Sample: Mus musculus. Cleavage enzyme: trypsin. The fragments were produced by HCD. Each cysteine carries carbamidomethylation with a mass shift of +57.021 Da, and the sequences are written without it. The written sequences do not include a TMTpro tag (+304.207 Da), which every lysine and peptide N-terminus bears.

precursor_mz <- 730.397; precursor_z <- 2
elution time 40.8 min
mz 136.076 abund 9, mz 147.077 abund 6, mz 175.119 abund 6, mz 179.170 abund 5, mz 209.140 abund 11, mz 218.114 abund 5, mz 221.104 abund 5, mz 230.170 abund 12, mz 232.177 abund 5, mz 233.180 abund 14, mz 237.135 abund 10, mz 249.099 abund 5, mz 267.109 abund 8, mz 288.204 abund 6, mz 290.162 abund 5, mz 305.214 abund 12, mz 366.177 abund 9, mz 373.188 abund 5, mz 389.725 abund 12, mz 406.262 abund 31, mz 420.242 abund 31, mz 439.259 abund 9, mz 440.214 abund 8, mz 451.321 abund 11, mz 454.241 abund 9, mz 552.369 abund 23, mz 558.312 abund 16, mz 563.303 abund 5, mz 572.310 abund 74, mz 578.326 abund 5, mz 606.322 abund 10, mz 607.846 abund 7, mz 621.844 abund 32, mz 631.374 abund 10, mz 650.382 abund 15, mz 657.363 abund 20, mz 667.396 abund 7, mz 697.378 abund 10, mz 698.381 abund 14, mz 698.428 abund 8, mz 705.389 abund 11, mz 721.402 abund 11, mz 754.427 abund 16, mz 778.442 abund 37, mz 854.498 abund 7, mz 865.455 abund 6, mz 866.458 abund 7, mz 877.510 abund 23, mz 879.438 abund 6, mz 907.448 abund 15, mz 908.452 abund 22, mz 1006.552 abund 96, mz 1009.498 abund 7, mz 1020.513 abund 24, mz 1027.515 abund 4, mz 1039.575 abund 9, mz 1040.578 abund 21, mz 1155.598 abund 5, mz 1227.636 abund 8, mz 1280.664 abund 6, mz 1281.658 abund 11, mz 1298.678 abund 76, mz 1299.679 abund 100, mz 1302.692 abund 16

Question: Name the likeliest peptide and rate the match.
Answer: TPFQVEHVAQ (0.99)

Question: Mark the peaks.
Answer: y1 (147.077), y2 (218.114), tag ion (305.214), internal VEH (366.177), internal PFQ (373.188), b1 (406.262), y4 (454.241), b7-H2O++ (563.303), b7++ (572.310), b8++ (621.844), b3 (650.382), b9++ (657.363), b4 (778.442), b5 (877.510), b6 (1006.552)